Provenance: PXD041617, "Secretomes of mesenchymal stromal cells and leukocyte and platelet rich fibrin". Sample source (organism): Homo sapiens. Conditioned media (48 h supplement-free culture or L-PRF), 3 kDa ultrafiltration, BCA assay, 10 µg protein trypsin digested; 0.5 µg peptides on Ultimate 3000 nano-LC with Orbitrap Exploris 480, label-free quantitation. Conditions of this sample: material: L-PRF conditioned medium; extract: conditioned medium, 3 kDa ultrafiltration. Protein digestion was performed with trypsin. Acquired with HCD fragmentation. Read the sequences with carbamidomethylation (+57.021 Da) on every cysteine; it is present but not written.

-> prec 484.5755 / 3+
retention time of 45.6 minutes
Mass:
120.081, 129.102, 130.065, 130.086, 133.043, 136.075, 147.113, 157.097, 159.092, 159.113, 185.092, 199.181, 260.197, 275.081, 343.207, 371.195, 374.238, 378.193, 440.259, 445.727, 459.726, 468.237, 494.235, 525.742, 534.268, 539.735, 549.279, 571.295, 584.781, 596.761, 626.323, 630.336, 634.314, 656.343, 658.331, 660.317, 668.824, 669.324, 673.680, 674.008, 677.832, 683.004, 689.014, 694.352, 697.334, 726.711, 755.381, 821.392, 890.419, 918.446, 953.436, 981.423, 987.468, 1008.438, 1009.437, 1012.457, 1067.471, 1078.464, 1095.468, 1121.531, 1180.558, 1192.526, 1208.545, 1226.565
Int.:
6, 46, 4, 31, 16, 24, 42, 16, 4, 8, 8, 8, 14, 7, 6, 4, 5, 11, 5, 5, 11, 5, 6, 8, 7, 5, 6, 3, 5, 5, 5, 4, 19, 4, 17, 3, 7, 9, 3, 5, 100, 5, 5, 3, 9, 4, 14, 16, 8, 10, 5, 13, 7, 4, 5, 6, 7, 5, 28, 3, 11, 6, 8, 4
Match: PSVRWEYCNLK
Certainty: secure
Formula: C65H98N18O18S
Calculated mass: 1450.7027 Da
Mass error: +1.3 ppm
Backbone bonds with an ion: 9 of 10
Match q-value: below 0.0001
Source protein: Plasminogen (PLG, P00747)
Residues: 442-452
Measured neutral mass: 1450.705 Da
Ions assigned: 147.11 = y(1)+, 260.20 = y(2)+, 374.24 = y(3)+, 534.27 = y(4)+, 697.33 = y(5)+, 1012.46 = y(7)+, 584.78 = y(8)++, 634.31 = y(9)++, 677.83 = y(10)++, 185.09 = b(2)+, 440.26 = b(4)+, 755.38 = b(6)+, 378.19 = b(6)++, 918.45 = b(7)+, 459.73 = b(7)++, 1078.46 = b(8)+, 539.74 = b(8)++, 1192.53 = b(9)+, 596.76 = b(9)++, 129.10 = y(1)-H2O+, 130.09 = y(1)-NH3+, 668.82 = y(10)-H2O++, 669.32 = y(10)-NH3++, 157.10 = a(2)+, 275.08 = internal CN, 343.21 = internal SVR, 571.30 = internal VRWE, 133.04 = imm C(cam), 136.08 = imm Y, 159.09 = imm W